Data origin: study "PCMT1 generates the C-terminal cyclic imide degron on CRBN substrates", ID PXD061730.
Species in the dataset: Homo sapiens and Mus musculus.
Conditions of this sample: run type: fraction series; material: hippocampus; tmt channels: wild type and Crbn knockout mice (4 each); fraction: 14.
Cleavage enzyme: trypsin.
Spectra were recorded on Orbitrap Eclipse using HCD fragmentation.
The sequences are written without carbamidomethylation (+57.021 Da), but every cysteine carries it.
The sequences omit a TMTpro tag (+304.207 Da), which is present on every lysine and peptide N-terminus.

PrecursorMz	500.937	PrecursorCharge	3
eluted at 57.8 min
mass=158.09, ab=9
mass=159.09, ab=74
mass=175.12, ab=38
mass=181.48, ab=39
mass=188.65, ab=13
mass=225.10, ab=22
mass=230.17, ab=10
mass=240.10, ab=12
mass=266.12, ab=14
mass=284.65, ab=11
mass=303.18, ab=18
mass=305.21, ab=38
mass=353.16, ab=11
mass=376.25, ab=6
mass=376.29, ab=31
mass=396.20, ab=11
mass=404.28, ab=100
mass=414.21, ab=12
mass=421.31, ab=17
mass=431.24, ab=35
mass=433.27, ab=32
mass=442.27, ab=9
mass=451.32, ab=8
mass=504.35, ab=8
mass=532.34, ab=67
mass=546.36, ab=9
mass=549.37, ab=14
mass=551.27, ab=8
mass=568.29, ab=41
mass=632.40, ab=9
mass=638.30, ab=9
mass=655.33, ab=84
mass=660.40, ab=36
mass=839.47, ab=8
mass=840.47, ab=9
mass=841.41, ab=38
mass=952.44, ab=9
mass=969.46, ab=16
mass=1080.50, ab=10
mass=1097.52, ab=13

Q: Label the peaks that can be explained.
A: y1 +R = 175.12, y2 +Q = 303.18, y3 +Q = 431.24, y4 +H = 568.29, y4(2+) = 284.65, y5 +S = 655.33, y6 +W = 841.41, y7 +Q = 969.46, y8 +Q = 1097.52, b1 +V = 404.28, b2 +Q = 532.34, b3 +Q = 660.40, y1-NH3 = 158.09, y3-NH3 = 414.21, y4-NH3 = 551.27, y5-NH3 = 638.30, y7-NH3 = 952.44, y8-NH3 = 1080.50, a1 = 376.29, a2 = 504.35, a3 = 632.40, int(SH) = 225.10, int(HQ) = 266.12, int(SHQ) = 353.16, immonium W = 159.09, tag ion = 305.21

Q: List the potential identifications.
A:
#1 VQQWSHQQR (prob. 0.99)

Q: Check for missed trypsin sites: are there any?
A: Missed cleavages: none.

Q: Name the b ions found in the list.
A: b1, b2 and b3.

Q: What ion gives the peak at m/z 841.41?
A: The ion y6 gives the peak at m/z 841.41; it corresponds to the last 6 residues (WSHQQR), charge 1+.

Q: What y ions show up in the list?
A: y1, y2, y3, y4, y5, y6, y7 and y8.